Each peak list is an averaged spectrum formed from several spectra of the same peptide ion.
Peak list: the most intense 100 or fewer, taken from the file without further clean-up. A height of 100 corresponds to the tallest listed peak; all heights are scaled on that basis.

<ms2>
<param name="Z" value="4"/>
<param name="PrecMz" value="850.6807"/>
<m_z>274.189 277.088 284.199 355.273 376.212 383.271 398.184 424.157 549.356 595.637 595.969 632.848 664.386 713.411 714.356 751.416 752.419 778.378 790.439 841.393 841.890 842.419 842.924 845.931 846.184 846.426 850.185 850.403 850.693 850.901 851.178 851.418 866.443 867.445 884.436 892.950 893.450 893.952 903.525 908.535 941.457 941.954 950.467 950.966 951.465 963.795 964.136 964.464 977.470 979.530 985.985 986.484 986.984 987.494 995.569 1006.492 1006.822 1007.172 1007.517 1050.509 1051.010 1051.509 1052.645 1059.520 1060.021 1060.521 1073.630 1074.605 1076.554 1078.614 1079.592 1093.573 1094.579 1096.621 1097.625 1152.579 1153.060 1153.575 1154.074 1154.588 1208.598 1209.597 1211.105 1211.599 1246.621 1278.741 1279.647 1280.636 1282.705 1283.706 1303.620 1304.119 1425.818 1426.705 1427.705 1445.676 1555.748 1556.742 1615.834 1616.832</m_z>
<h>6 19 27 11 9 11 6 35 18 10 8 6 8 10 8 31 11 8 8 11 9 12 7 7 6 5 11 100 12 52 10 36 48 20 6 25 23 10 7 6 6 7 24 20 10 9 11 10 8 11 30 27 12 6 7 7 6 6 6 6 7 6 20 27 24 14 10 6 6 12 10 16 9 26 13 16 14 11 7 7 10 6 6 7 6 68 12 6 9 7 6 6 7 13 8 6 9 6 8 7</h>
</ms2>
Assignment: LGIVKPWNSTWFAN[Deamidated]TKEFADNLDSDFKVR
Estimated probability: 99%
PTMs: deamidation on N14
Elemental formula: C157H231N39O46
Calculated monoisotopic mass: 3398.6935 Da
Intensity explained: 64%
Cleavages seen: 23 of 28
From protein: Small ribosomal subunit protein uS3 (rpsC, P0A7V3)
Residues: 12-40
Protein's organism: Escherichia coli
Residues whose order the peaks leave open: L1-I3, P6-W7, F26-K27, V28-R29
Explained peaks: y(7) (866.443) | y(6) (751.416) | y(17)(2+) (985.985) | y(18)(2+) (1059.520) | y(17)(2+) iso1 (986.484) | b(3) (284.199) | b(10) (1096.621) | y(15)(2+) (892.950) | y(18)(2+) iso1 (1060.021) | y(16)(2+) (950.467) | y(15)(2+) iso1 (893.450) | y(7) iso1 (867.445) | y(16)(2+) iso1 (950.966) | y(4) (549.356) | y(9) (1093.573) | y(18)(2+) iso2 (1060.521) | b(10) iso1 (1097.625) | y(12) (1426.705) | parent(4+) (850.693) | y(17)(2+) iso2 (986.984) | b(10)-H2O (1078.614) | y(11) (1279.647) | y(14)(2+) (842.419) | y(24)(3+) iso1 (964.136) | y(6) iso1 (752.419) | b(4) (383.271) | a(4) (355.273) | y(8) (979.530) | y(10) (1208.598) | b(10)-NH3 (1079.592) | y(15)(3+) (595.637) | y(16)(2+) iso2 (951.465) | y(24)(3+) iso2 (964.464) | y(15)(2+) iso2 (893.952) | y(24)(3+) (963.795) | b(11) (1282.705) | y(9) iso1 (1094.579) | y(6)(2+) (376.212) | y(13) (1555.748) | y(15)(3+) iso1 (595.969) | y(12) iso1 (1427.705) | y(17)-NH3(2+) (977.470) | y(13)(2+) (778.378) | b(14) (1615.834) | y(5) (664.386) | b(21)(2+) iso1 (1211.599) | b(9) (995.569) | y(14)(2+) iso1 (842.924) | y(25)(3+) (1006.492) | y(18)-H2O(2+) iso1 (1051.010) | b(11) iso1 (1283.706) | b(14) iso1 (1616.832) | y(16)-H2O(2+) iso1 (941.954) | y(13) iso1 (1556.742) | y(11) iso1 (1280.636) | y(9)-NH3 (1076.554) | parent-H2O(4+) (846.184) | b(21)(2+) (1211.105) | b(11)-H2O(2+) (632.848) | y(25)(3+) iso1 (1006.822) | y(17)(2+) iso3 (987.494) | y(10) iso1 (1209.597) | y(18)-H2O(2+) (1050.509) | PWN internal (398.184) | y(18)-H2O(2+) iso2 (1051.509) | y(25)(3+) iso3 (1007.517) | y(15)-NH3(2+) (884.436) | y(2) (274.189) | y(25)(3+) iso2 (1007.172) | y(22)(2+) (1303.620) | b(8) (908.535) | y(22)(2+) iso1 (1304.119) | y(16)-H2O(2+) (941.457) | parent-H2O(4+) iso1 (846.426)

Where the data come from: Sample from Escherichia coli. Dissociation method: HCD.